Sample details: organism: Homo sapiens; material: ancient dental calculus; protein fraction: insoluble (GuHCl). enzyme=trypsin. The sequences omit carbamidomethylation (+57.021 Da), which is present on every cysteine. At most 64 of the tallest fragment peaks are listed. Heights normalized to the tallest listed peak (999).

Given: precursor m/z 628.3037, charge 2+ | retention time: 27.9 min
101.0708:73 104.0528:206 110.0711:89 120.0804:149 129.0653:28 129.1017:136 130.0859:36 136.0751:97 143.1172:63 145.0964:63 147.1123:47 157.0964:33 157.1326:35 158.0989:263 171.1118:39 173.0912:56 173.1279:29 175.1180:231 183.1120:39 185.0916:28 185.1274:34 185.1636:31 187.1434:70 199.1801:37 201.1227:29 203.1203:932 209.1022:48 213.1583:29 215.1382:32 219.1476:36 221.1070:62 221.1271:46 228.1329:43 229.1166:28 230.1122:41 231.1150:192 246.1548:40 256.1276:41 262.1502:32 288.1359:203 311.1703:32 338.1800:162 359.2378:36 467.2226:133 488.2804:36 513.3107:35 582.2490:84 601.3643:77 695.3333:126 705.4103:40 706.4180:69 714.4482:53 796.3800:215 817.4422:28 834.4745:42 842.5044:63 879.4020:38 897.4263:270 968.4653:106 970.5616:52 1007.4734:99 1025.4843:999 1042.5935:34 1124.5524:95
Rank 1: MVGATTLDEYR
Estimated confidence: very strong, 99%
Also possible: -
Mass error: +1.1 ppm
Share of listed intensity explained: 72%
Fragment annotation: 1025.4843 -> y9 | 203.1203 -> a2 | 897.4263 -> y7 | 175.1180 -> y1 | 796.3800 -> y6 | 104.0528 -> Imm-M | 288.1359 -> b3 | 231.1150 -> b2 | 338.1800 -> y2 | 129.1017 -> int VG-CO | 467.2226 -> y3 | 695.3333 -> y5 | 968.4653 -> y8 | 1007.4734 -> y9-H2O | 136.0751 -> Imm-Y | 1124.5524 -> y10 | 582.2490 -> y4 | 101.0708 -> int GA-CO | 187.1434 -> int TL-CO | 145.0964 -> int AT-CO | 173.0912 -> int AT | 228.1329 -> int VGA | 230.1122 -> int GAT | 157.0964 -> int VG | 215.1382 -> int TL | 201.1227 -> int LD-CO | 229.1166 -> int LD | 129.0653 -> int GA